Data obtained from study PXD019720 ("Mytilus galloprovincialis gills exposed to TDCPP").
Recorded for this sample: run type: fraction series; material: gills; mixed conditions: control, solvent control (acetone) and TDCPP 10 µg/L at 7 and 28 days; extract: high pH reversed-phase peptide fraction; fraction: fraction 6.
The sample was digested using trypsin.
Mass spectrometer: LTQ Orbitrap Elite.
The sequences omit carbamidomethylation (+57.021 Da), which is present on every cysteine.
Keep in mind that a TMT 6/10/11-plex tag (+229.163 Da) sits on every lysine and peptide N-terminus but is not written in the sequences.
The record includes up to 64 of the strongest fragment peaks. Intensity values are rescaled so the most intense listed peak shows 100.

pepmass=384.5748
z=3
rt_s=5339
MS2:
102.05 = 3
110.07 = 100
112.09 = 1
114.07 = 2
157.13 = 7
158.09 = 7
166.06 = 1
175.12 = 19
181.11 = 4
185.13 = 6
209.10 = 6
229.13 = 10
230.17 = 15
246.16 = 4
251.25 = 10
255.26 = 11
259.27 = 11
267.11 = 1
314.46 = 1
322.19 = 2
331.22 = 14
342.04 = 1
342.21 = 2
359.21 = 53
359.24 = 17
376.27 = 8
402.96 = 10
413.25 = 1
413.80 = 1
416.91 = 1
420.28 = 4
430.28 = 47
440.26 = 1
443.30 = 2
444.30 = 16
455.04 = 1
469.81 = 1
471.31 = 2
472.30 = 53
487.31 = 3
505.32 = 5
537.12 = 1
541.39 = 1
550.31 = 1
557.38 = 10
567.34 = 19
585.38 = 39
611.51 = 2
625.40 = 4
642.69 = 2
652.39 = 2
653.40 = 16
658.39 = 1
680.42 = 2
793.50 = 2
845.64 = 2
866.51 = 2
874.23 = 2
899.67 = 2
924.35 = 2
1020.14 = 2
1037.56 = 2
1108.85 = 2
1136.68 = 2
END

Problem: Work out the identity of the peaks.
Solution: immonium E 102.05, immonium H 110.07, immonium R-NH3 112.09, int(AL-CO) 157.13, y1-NH3 158.09, y1 175.12, int(HA-CO) 181.11, int(AL) 185.13, int(HA) 209.10, y2-NH3 229.13, intact tag 230.17, y2 246.16, int(LHA) 322.19, a1 331.22, y3-NH3 342.21, b1 359.21, y3 359.24, y4-NH3 413.25, y4 430.28, a2 444.30, b2 472.30, y5-NH3 550.31, a3 557.38, y5 567.34, b3 585.38, y6 680.42, y7 793.50

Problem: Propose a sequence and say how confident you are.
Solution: ELLHALAR
Reliability: 0.99
Next best: n/a

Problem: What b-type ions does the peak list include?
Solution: b1, b2 and b3.

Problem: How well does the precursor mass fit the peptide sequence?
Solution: Calculated m/z: 384.5748; error: 0.0 ppm.

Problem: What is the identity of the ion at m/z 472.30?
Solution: That peak, m/z 472.30, is b2: the first 2 residues (EL), charge 1+.

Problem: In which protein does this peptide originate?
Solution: C2 domain-containing protein 3 (MGAL_10B066341, A0A8B6EWY9), residues 296 to 303.